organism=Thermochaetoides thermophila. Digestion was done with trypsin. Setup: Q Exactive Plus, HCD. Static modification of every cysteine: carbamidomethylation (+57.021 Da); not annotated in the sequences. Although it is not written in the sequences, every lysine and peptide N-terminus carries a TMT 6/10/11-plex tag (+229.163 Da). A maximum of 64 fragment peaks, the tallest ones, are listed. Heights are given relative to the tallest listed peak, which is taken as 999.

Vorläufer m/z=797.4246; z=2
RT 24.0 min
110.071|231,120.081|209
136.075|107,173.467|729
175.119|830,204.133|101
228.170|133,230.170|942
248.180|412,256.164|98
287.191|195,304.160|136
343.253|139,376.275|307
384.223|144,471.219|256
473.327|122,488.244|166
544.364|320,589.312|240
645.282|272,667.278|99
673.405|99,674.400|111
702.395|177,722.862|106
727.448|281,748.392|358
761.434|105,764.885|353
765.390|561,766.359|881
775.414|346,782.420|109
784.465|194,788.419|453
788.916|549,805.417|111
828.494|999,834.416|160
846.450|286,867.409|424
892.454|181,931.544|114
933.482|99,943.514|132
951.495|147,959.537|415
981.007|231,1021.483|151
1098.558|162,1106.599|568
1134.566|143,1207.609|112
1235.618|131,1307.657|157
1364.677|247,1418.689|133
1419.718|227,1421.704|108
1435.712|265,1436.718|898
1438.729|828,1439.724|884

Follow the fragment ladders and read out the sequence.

The 2+ precursor ion, m/z 797.4246, has neutral mass 1592.835 Da.

y ions in order from the C-terminus, measured from water plus a proton (19.018):
y1 175.119: +156.101 = R
y2 304.160: +129.041 = E
y4 488.244: +184.084 = a gap that may be P + S (this step gives no order)
y6 748.392: +260.148 = a gap that may be F + L/I (this step gives no order)
y7 805.417: +57.025 = G
y8 892.454: +87.037 = S
y? 1307.657: +415.203 = a gap, left open
Step from the final y ion to the whole peptide (MH+): 286.18 = G with the terminal +229.16

Reading from the N-terminal end, the b series starts at a proton (1.007):
b1 287.191: +286.184 = G with the terminal +229.16
b? 589.312: +302.121 = a gap, left open
b? 702.395: +113.083 = L/I
b? 846.450: +144.055 = a gap that may be G + S (this step gives no order)
b? 959.537: +113.087 = L/I
b? 1106.599: +147.062 = F
b? 1419.718: +313.119 = a gap, left open
MH+ less water exceeds the last b ion by 156.11, corresponding to R

Combined: G{302.121}LSGLF{184.084}ER. These steps give only the mass of each gap. L = Leu or Ile.

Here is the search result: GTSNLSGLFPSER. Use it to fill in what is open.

302.121 = TSN (calculated 302.123)
184.084 = PS (calculated 184.085)
Peptide mass: 1592.836 Da (calculated).

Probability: 0.99
Explained peaks: y1 +R at 175.119, y2 +E at 304.160, y4 +PS at 488.244, y6 +LF at 748.392, y7 +G at 805.417, y8 +S at 892.454, y12 at 1307.657, b1 +G at 287.191, b4 +TSN at 589.312, b5 +L at 702.395, b7 +SG at 846.450, b8 +L at 959.537, b9 +F at 1106.599, b12 +PSE at 1419.718, y4-NH3 at 471.219, a5 at 674.400, a8 at 931.544, precursor-H2O++ at 788.419, precursor-NH3++ at 788.916, Imm-F at 120.081, whole tag at 230.170